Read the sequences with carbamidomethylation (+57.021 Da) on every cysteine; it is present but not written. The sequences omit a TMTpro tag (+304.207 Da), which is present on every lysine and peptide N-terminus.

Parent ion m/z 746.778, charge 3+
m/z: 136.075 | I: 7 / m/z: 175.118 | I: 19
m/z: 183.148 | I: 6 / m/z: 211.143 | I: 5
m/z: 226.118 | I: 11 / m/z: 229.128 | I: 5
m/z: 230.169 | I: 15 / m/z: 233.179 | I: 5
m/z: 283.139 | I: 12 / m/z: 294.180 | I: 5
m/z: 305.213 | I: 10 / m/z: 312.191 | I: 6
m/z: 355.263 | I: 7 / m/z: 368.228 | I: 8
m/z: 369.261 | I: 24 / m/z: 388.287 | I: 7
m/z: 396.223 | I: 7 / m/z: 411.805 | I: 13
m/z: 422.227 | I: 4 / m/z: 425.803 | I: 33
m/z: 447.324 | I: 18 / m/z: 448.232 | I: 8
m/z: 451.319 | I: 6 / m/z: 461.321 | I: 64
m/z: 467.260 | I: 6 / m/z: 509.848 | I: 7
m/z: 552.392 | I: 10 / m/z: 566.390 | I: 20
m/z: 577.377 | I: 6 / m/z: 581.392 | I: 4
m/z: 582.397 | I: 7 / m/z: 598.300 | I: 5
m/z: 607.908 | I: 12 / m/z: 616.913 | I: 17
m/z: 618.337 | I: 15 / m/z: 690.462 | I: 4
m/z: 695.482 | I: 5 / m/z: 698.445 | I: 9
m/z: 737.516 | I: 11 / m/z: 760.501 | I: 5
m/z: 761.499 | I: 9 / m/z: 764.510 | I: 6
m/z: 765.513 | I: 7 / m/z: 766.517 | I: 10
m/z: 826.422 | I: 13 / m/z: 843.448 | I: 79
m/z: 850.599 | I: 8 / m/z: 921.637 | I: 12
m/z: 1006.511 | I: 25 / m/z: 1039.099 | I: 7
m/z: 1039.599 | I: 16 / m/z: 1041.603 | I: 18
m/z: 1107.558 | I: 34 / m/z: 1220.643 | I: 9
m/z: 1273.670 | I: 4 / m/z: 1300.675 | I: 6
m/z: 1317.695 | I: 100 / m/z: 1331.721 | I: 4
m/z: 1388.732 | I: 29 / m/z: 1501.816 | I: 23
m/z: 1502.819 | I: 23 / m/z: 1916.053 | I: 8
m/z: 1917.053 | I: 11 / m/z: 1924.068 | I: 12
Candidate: KLAPITYPQGLAMAR
Confidence: confident, 99%
Modified residues: only the fixed ones | Calculated mass: 2237.3215 Da | Residues the ladder does not order: P8-Q9, G10-L11, A12-A14
What each peak is: y_1 = 175.12, y_4 = 448.23, y_6 = 618.34, y_8 = 843.45, y_8++ = 422.23, y_9 = 1006.51, y_10 = 1107.56, y_11 = 1220.64, y_12 = 1317.70, y_13 = 1388.73, y_14 = 1501.82, b_1 = 737.52, b_1++ = 369.26, b_2 = 850.60, b_2++ = 425.80, b_3 = 921.64, b_3++ = 461.32, b_4++ = 509.85, b_5++ = 566.39, b_6++ = 616.91, b_7++ = 698.45, y_2-NH3 = 229.13, y_8-NH3 = 826.42, y_12-NH3 = 1300.68, b_6-H2O++ = 607.91, int. PI-CO = 183.15, int. PI = 211.14, int. PQ = 226.12, int. PQG = 283.14, int. PIT-H2O = 294.18, int. PIT = 312.19, int. PQGL = 396.22, int. PQGLA = 467.26, int. PQGLAM = 598.30, immonium Y = 136.08, cleaved tag = 305.21, y_14 isotope = 1502.82

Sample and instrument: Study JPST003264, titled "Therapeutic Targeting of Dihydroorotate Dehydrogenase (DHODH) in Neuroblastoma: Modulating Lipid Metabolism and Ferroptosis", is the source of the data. organism=Homo sapiens. Sample details: strain: SK-N-BE(2)C; material: cells; medium: DMEM with 10% fetal bovine serum; mixed conditions: Regorafenib vs DMSO vehicle, DHODH shRNA knockdown vs LacZ control; fraction: fraction 7. Peptides were produced with trypsin as the protease. Acquisition: HCD on Orbitrap Fusion Lumos.